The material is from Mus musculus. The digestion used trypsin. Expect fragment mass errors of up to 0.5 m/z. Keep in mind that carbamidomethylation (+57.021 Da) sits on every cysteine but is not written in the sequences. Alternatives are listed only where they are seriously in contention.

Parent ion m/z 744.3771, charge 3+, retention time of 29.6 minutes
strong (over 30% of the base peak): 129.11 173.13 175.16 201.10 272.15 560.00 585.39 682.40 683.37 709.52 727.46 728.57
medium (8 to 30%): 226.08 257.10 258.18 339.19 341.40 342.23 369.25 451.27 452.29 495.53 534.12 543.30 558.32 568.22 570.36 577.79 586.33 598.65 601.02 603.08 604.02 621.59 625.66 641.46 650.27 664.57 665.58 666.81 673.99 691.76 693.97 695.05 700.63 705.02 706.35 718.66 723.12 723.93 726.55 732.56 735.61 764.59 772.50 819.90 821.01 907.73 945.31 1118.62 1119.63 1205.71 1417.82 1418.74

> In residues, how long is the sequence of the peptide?
23 amino acid residues.

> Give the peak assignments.
173.13 is a_2; 682.40 is y_6; 709.52 is y_14 2+; 201.10 is b_2; 560.00 is y_11 2+; 272.15 is b_3; 585.39 is y_5; 683.37 is y_6 isotope; 175.16 is y_1; 1118.62 is y_11; 945.31 is y_19 2+; 1418.74 is y_14 isotope; 1417.82 is y_14; 1205.71 is y_12; 1119.63 is y_11 isotope; 558.32 is b_7; 586.33 is y_5 isotope

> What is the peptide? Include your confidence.
SLAASGAQQPDSPGGPQPPGQKR (almost certain)

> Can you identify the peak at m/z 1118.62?
At m/z 1118.62: y_11, corresponding to the last 11 residues (PGGPQPPGQKR), charge 1+.

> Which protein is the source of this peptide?
Intracellular hyaluronan-binding protein 4 (Habp4, Q9JKS5), residues 97 to 119.